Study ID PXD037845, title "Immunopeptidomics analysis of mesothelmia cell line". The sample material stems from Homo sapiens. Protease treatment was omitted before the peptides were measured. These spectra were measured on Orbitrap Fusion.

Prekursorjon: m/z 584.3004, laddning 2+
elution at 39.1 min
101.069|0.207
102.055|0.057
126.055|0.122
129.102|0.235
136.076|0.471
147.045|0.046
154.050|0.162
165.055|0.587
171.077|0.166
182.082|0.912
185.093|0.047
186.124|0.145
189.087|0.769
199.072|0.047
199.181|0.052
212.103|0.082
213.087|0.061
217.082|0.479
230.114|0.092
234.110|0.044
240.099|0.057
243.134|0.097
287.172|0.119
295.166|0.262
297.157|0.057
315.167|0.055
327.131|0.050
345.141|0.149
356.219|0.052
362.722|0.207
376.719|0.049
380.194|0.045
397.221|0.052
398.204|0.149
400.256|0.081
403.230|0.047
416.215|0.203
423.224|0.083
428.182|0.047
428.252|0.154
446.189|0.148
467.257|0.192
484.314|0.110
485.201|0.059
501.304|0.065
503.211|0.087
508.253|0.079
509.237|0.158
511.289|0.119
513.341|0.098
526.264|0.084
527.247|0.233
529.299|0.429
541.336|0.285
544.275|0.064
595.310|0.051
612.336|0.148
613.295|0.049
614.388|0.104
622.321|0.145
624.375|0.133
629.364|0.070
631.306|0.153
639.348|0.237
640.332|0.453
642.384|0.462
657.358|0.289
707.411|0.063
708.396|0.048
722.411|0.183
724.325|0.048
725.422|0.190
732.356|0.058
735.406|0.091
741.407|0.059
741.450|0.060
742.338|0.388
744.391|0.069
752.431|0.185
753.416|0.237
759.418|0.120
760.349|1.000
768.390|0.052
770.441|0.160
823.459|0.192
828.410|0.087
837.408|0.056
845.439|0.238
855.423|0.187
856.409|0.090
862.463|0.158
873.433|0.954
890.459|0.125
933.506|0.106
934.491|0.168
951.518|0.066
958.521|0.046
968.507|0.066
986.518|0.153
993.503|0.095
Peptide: SEQTGKELLY
Confidence: confident, 99%
Share of listed intensity explained: 53%; Backbone bonds with an ion: 8 of 9; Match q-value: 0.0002; Taxon: Homo sapiens; Precursor neutral mass: 1166.586 Da
Peaks accounted for: 182.08 [y1] | 295.17 [y2] | 722.41 [y6] | 823.46 [y7] | 951.52 [y8] | 217.08 [b2] | 345.14 [b3] | 446.19 [b4] | 503.21 [b5] | 631.31 [b6] | 760.35 [b7] | 873.43 [b8] | 986.52 [b9] | 403.23 [y7-H2O++] | 933.51 [y8-H2O] | 934.49 [y8-NH3] | 467.26 [y8-H2O++] | 199.07 [b2-H2O] | 327.13 [b3-H2O] | 428.18 [b4-H2O] | 485.20 [b5-H2O] | 613.30 [b6-H2O] | 742.34 [b7-H2O] | 855.42 [b8-H2O] | 856.41 [b8-NH3] | 968.51 [b9-H2O] | 189.09 [a2] | 732.36 [a7] | 845.44 [a8] | 958.52 [a9] | 186.12 [internal GK] | 212.10 [internal QT-H2O] | 230.11 [internal QT] | 243.13 [internal EL] | 287.17 [internal TGK] | 297.16 [internal GKE-H2O] | 315.17 [internal GKE] | 356.22 [internal ELL] | 416.22 [internal TGKE] | 428.25 [internal GKEL] | 484.31 [internal KELL] | 102.06 [E immonium] | 136.08 [Y immonium]